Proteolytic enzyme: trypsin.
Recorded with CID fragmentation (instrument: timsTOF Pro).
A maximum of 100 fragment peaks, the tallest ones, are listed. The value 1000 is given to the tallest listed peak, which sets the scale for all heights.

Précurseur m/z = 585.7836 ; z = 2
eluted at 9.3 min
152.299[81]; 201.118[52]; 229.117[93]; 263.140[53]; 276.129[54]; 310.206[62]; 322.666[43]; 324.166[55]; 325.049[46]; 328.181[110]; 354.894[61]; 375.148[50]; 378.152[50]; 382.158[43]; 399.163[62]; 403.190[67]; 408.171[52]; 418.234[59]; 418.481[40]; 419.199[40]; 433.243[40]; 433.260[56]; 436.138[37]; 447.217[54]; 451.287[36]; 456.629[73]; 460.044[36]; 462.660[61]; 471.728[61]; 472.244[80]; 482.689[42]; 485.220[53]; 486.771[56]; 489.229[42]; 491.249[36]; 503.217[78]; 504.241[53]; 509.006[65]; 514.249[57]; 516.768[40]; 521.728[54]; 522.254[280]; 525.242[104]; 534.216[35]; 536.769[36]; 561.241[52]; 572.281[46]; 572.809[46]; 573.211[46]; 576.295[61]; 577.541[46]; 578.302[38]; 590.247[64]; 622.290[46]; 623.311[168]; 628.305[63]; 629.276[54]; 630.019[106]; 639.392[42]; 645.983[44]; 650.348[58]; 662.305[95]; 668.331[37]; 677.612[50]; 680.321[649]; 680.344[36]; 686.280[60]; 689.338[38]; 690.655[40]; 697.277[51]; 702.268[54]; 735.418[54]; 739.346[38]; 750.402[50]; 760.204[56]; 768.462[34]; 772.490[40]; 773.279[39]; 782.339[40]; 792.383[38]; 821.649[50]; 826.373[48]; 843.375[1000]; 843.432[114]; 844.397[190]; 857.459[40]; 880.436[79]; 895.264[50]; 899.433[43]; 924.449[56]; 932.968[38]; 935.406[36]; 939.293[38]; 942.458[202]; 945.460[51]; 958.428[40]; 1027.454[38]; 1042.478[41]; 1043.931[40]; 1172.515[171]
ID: DIVYGTPDYK 98%
PTMs: none
Formula: C54H79N11O18
Monoisotopic mass: 1169.5605 Da
Mass error: -6.7 ppm
Matched intensity: 40%
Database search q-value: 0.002
Observed mass: 1169.553 Da
Termini: one end was not made by the enzyme
Peaks accounted for: 843.375 (y7) | 680.321 (y6) | 522.254 (y4) | 942.458 (y8) | 623.311 (y5) | 328.181 (b3) | 662.305 (y6-H2O) | 229.117 (b2) | 471.728 (y8++) | 924.449 (y8-H2O) | 504.241 (y4-H2O) | 201.118 (a2) | 408.171 (y3-NH3) | 826.373 (y7-NH3) | 433.243 (int(IVYG)) | 491.249 (b4)